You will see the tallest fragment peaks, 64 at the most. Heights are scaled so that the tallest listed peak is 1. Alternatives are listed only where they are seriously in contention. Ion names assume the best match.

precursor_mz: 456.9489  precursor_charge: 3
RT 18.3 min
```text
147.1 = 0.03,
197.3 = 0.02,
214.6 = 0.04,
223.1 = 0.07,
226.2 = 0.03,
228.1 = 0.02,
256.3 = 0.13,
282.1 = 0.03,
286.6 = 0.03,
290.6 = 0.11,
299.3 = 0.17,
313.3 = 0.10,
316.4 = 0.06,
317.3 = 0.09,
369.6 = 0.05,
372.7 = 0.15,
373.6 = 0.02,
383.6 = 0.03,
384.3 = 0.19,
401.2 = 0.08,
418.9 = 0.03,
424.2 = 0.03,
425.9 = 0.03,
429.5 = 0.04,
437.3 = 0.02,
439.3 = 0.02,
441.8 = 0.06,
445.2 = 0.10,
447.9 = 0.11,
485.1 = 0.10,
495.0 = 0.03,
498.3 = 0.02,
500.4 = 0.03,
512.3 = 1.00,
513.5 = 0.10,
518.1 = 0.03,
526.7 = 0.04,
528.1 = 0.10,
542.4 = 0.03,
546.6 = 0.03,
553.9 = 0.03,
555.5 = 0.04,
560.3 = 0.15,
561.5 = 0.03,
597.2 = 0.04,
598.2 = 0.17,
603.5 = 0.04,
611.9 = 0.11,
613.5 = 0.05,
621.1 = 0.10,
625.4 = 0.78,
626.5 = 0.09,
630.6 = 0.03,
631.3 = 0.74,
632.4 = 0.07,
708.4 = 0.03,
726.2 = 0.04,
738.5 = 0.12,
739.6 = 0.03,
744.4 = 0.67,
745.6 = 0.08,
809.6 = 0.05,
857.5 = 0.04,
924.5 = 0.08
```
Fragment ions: {"147.1": "y1", "317.3": "y3", "560.3": "y5", "631.3": "y6", "316.4": "y6++", "744.4": "y7", "372.7": "y7++", "857.5": "y8", "429.5": "y8++", "256.3": "b2", "384.3": "b3", "512.3": "b4", "625.4": "b5", "313.3": "b5++", "738.5": "b6", "809.6": "b7", "924.5": "b8", "611.9": "b11++", "299.3": "y3-H2O", "542.4": "y5-H2O", "228.1": "a2", "561.5": "y5 M+1", "626.5": "b5 M+1", "632.4": "y6 M+1", "739.6": "b6 M+1", "745.6": "y7 M+1"}
Assignment: RVQQILADKGIK (firm, 99%)
PTMs: none
Molecular formula: C60H109N19O17
Calculated monoisotopic mass: 1367.8249 Da
Precursor mass error: -0.0 ppm
Intensity explained: 72%
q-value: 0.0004
Taxon: Acetobacterium wieringae

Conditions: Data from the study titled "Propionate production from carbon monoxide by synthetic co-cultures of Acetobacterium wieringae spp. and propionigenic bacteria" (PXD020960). The study's record names Acetobacterium wieringae and Anaerotignum neopropionicum DSM 3847. Sample conditions: strain: Acetobacterium wieringae strain JM + Anaerotignum neopropionicum DSM 3847; material: cell pellet; treatment: carbon monoxide with 20 mM acetate; medium: basal medium with 1 mM formate, 0.1 g/L yeast extract, 20 mM acetate, CO/N2/CO2 (50:30:20) headspace; time: day 15; extract: SDS lysate, in-gel trypsin digest; fraction: gel slice 2. Digestion enzyme: trypsin. Tandem mass spectra were obtained on LTQ Orbitrap by means of CID fragmentation. Fragment masses are of low resolution, good to about 0.5 m/z.